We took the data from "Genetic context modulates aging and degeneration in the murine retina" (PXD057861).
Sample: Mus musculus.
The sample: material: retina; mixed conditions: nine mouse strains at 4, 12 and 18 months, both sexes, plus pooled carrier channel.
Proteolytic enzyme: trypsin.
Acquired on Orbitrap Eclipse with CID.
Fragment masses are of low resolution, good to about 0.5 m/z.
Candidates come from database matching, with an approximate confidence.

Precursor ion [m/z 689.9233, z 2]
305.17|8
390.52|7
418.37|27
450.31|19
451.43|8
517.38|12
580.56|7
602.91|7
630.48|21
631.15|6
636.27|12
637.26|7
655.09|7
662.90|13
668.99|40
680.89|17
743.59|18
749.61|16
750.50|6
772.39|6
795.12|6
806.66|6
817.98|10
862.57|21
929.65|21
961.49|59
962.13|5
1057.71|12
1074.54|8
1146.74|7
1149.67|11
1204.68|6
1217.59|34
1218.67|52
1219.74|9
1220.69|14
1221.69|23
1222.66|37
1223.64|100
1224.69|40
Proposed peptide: (tmtpro)-LVLLGEQFR (confident, 99%)
Modifications: a TMTpro tag on the N-terminus | Chemical formula: C58[13C]7H108N14[15N]2O16 | Share of listed intensity explained: 40% | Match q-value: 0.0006 | Source protein: Guanylate cyclase soluble subunit beta-1 (Gucy1b1, O54865) | Precursor neutral mass: 1377.832 Da
Assigned peaks:
305.17|8 <y2-NH3>
390.52|7 <a1>
418.37|27 <b1>
450.31|19 <y3>
451.43|8 <y3+i>
517.38|12 <b2>
580.56|7 <unknown>
602.91|7 <unknown>
630.48|21 <b3>
631.15|6 <unknown>
636.27|12 <y5>
637.26|7 <y5+i>
655.09|7 <unknown>
662.90|13 <unknown>
668.99|40 <unknown>
680.89|17 <p-H2O²⁺>
743.59|18 <b4>
749.61|16 <y6>
750.50|6 <y6+i>
772.39|6 <unknown>
795.12|6 <unknown>
806.66|6 <unknown>
817.98|10 <unknown>
862.57|21 <y7>
929.65|21 <b6>
961.49|59 <y8>
962.13|5 <unknown>
1057.71|12 <b7>
1074.54|8 <unknown>
1146.74|7 <unknown>
1149.67|11 <unknown>
1204.68|6 <b8>
1217.59|34 <unknown>
1218.67|52 <unknown>
1219.74|9 <unknown>
1220.69|14 <unknown>
1221.69|23 <unknown>
1222.66|37 <unknown>
1223.64|100 <unknown>
1224.69|40 <unknown>